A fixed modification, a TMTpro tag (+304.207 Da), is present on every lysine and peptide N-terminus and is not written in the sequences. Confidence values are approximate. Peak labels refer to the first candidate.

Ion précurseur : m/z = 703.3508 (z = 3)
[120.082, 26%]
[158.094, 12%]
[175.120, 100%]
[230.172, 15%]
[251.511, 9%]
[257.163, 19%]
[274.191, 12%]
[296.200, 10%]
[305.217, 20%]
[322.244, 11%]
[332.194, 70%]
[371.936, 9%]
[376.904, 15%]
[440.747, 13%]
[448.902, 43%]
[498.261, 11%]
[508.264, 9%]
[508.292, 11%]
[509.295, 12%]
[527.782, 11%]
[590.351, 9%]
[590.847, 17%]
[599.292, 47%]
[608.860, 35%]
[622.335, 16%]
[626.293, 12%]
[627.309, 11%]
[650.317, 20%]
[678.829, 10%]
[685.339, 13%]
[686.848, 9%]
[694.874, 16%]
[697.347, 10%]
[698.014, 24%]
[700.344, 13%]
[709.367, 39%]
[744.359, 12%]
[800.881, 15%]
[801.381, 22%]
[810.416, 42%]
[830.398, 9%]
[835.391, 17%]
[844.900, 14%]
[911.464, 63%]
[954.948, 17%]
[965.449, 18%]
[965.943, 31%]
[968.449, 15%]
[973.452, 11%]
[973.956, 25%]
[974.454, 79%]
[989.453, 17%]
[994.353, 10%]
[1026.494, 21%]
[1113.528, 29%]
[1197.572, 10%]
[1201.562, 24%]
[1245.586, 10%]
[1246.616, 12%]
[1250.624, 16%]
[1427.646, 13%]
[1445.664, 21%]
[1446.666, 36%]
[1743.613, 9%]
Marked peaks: {"y_1 +R": 175.120, "y_2 +V": 274.191, "y_4 +SF": 508.292, "y_5 +N": 622.335, "y_6 +S": 709.367, "y_7 +T": 810.416, "y_8 +T": 911.464, "y_9 +D": 1026.494, "y_10 +S": 1113.528, "y_14": 1445.664, "b_3^2 +RSD": 332.194, "b_7^2": 498.261, "b_9 +SD": 1197.572, "b_9^2": 599.292, "b_11^2 +TT": 700.344, "b_13^2 +SN": 800.881, "y_1-NH3": 158.094, "y_2-NH3": 257.163, "y_14-H2O": 1427.646, "b_14-H2O^2": 835.391, "prec-H2O^3": 697.347, "immonium F": 120.082, "whole tag": 305.217, "b_13^2 isotope": 801.381, "y_14 isotope": 1446.666}
Proposed sequence: RSDGSTSSDTTSNSFVR
Estimated probability: 99%
Theoretical neutral mass: 2107.0102 Da; Mass error: +9.6 ppm; Matched intensity: 51%; Bonds covered: 10 of 16; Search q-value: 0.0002; Taxon: Mus musculus

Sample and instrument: The sample analysed here came from Mus musculus. Recorded for this sample: run type: fraction series; material: neocortex; fraction: basic pH fraction 42. Protease for the digest: trypsin. Spectra were acquired by HCD fragmentation; the instrument was Orbitrap Exploris 480.